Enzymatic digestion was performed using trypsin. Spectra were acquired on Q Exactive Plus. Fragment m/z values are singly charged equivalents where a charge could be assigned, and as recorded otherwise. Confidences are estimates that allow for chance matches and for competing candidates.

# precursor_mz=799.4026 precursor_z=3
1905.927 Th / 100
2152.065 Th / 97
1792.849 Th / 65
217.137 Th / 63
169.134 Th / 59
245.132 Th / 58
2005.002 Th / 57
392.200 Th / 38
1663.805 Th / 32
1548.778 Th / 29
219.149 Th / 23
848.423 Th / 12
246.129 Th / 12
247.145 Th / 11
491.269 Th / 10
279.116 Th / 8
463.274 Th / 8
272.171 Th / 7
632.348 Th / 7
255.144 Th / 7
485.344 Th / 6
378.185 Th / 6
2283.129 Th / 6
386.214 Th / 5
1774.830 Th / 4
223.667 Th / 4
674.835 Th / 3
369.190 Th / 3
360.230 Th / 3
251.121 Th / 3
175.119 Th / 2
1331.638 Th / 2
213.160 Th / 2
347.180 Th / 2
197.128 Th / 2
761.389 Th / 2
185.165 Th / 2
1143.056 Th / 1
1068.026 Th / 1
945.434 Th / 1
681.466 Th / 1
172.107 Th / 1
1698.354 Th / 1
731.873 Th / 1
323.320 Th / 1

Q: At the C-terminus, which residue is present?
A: R (arginine).

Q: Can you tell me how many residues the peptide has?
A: The peptide has 20 residues.

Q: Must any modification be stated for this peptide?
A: No.

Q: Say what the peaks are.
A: 175.119 [y1]; 185.165 [internal VL-CO]; 213.160 [internal VL]; 217.137 [a2]; 219.149 [internal FV-CO]; 245.132 [b2]; 247.145 [internal FV]; 251.121 [internal MF-CO]; 255.144 [y2-NH3]; 272.171 [y2]; 279.116 [internal MF]; 360.230 [internal FVL]; 369.190 [y3-NH3]; 378.185 [internal MFV]; 386.214 [y3]; 392.200 [b3]; 463.274 [a4]; 491.269 [b4]; 632.348 [y5]; 674.835 [y11 2+]; 761.389 [y6]; 848.423 [b7]; 1068.026 [y18-NH3 2+]; 1331.638 [y11-NH3]; 1548.778 [b13]; 1663.805 [y14]; 1774.830 [y15-H2O]; 1792.849 [y15]; 1905.927 [y16]; 2005.002 [y17]; 2152.065 [y18]; 2283.129 [y19]

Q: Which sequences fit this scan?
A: LMFVLEDSISRQESEFVNPR [0.99]

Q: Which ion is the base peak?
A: At m/z 1905.927 the ion is y16, which denotes the last 16 residues (LEDSISRQESEFVNPR), charge 1+.

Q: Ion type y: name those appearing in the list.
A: y1, y2, y3, y5, y6, y11, y14, y15, y16, y17, y18 and y19.

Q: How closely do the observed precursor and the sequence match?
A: Theoretical m/z = 799.4020, thus error = +0.7 ppm.

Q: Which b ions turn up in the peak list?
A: b2, b3, b4, b7 and b13.